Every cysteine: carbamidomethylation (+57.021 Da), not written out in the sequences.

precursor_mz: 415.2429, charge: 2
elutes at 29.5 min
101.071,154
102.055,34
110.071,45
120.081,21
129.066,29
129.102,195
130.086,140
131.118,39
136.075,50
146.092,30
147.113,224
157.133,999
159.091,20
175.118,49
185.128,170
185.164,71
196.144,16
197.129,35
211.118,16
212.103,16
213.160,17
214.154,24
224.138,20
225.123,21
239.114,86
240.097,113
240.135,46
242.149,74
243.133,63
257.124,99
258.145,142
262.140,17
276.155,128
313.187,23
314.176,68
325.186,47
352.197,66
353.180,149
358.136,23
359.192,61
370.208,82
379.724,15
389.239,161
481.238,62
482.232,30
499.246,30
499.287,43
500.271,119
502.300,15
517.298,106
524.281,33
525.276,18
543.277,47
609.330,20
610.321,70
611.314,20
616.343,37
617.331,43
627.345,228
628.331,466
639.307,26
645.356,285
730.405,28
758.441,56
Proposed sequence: ALQQLEK, 0.90
Mods: none | Chemical formula: C36H64N10O12 | Calculated mass: 828.4705 Da | Mass error: +0.9 ppm | Intensity explained: 73% | Cleavages seen: 6 of 6
Fragment annotation: 147.113 [y1], 276.155 [y2], 389.239 [y3], 517.298 [y4], 645.356 [y5], 758.441 [y6], 379.724 [y6^2], 185.128 [b2], 313.187 [b3], 129.102 [y1-H2O], 130.086 [y1-NH3], 258.145 [y2-H2O], 499.287 [y4-H2O], 500.271 [y4-NH3], 627.345 [y5-H2O], 628.331 [y5-NH3], 314.176 [y5-H2O^2], 157.133 [a2], 214.154 [internal-LQ-CO], 225.123 [internal-LE-H2O], 242.149 [internal-LQ], 243.133 [internal-LE], 257.124 [internal-QQ], 370.208 [internal-LQQ], 101.071 [immonium Q], 102.055 [immonium E]

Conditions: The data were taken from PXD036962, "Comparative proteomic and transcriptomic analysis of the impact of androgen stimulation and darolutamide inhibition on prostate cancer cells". Sample from Homo sapiens. Recorded for this sample: strain: VCaP; material: prostate cancer cell line. The proteins had been digested by trypsin. Fragmentation was carried out by HCD, with Q Exactive Plus as the instrument.